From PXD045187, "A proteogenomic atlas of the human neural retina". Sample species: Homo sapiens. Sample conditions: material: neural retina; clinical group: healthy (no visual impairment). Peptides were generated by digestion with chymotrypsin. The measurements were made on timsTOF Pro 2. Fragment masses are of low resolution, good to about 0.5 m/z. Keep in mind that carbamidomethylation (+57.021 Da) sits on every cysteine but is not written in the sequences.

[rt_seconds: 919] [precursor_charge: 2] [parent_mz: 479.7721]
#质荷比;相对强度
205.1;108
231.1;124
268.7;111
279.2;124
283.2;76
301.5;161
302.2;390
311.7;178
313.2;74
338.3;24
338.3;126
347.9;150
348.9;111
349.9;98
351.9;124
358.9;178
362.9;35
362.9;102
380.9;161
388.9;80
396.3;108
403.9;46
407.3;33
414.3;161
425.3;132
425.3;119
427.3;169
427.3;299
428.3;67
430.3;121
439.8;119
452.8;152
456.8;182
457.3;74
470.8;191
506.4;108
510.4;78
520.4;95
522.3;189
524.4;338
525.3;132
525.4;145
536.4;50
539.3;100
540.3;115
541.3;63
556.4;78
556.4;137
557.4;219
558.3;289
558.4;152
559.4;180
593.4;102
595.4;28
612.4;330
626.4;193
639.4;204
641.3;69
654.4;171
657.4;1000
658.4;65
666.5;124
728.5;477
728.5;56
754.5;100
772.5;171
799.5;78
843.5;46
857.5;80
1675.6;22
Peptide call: TEAKKVPW 0.99
Precursor mass error: +1.3 ppm
Matched intensity: 32%
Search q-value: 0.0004
Organism: Homo sapiens
Measured neutral mass: 957.530 Da
Order not shown by the fragments: V6-P7
Annotation: y1 (205.1) | y5 (657.4) | y6 (728.5) | y7 (857.5) | b2 (231.1) | b4 (430.3) | b5 (558.3) | b7 (754.5) | b5-H2O (540.3) | b6-H2O (639.4) | y2 or b3 (302.2) | p-H2O++ (470.8) | y5 isotope (658.4)